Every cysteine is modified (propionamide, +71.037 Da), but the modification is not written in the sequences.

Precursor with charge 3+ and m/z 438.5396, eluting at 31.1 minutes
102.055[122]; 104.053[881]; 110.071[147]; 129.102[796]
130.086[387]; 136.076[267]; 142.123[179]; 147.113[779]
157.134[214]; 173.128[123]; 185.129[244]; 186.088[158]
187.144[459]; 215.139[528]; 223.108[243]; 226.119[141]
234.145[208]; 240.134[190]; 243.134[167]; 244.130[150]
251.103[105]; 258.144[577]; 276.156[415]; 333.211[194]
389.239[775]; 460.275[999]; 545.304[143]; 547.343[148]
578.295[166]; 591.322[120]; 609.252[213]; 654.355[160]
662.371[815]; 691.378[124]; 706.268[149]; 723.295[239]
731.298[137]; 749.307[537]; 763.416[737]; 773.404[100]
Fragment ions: y_1 at 147.113, y_2 at 276.156, y_3 at 389.239, y_4 at 460.275, y_5 at 591.322, b_2 at 244.130, b_5 at 609.252, b_6 at 723.295, y_1-18 at 129.102, y_1-17 at 130.086, y_2-18 at 258.144, b_2-18 at 226.119, b_6-17 at 706.268, int. AL-28 at 157.134, int. AL at 185.129, int. LE-28 at 215.139, int. SY-28 at 223.108, int. LE at 243.134, int. SY at 251.103, E immonium at 102.055, M immonium at 104.053, Y immonium at 136.076
Match: DKSYDNMALEK (99%)
Modifications: none
Matched intensity: 64%
Backbone bonds with an ion: 7 of 10
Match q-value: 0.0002
Organism: Bos taurus
Measured neutral mass: 1312.597 Da
Residues whose order the peaks leave open: D1-K2, S3-D5

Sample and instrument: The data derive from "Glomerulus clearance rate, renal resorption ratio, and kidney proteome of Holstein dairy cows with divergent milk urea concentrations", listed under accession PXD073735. Taxon: Bos taurus. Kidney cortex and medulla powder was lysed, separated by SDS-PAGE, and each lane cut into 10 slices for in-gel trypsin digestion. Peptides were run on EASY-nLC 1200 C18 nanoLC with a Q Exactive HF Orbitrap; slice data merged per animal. Recorded for this sample: strain: German Holstein; material: kidney cortex and medulla; medium: total mixed ration, 15% crude protein. For digestion, trypsin was used. The instrument was Q Exactive HF.